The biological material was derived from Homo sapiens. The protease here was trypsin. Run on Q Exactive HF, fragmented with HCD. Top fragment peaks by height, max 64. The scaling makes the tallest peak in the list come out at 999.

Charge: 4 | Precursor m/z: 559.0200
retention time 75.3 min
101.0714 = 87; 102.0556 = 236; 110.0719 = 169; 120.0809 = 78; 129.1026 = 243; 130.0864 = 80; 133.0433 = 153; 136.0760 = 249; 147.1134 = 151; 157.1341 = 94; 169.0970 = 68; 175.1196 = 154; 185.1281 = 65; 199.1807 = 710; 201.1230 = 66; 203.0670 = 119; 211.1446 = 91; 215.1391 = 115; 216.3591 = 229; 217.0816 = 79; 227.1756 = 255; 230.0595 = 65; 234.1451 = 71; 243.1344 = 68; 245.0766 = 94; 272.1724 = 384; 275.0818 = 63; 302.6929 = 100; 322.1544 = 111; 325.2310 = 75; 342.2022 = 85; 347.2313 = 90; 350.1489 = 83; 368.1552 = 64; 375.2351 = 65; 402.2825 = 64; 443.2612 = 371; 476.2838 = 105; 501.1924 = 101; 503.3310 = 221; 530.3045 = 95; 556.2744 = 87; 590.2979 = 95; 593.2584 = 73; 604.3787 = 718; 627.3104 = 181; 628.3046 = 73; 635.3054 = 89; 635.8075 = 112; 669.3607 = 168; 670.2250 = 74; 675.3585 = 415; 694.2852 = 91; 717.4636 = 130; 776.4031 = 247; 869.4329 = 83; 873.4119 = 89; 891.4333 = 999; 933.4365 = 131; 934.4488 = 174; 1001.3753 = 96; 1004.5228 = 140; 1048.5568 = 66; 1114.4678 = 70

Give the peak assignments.
147.1134 = y1 +K, 402.2825 = y3 +VR, 503.3310 = y4 +T, 604.3787 = y5 +T, 302.6929 = y5^2, 717.4636 = y6 +I, 1048.5568 = y9 +SDE, 275.0818 = b2 +C(+57.02)N, 670.2250 = b5 +EEH, 1001.3753 = b8 +PAY, 501.1924 = b8^2, 1114.4678 = b9 +L, 593.2584 = b10^2 +A, 694.2852 = b12^2 +SD, 129.1026 = y1-18, 130.0864 = y1-17, 133.0433 = a1, 102.0556 = Imm-E, 110.0719 = Imm-H, 136.0760 = Imm-Y

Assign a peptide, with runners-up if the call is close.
{"C(+57.02)NEEHPAYLASDEITTVRK": "99%"}
Apparently also in the isolation window: IIDTPQFQR/2 at m/z 559.30, with 175.1196 = y1, 227.1756 = b2, 342.2022 = b3, 675.3585 = y5, 776.4031 = y6, 891.4333 = y7, 1004.5228 = y8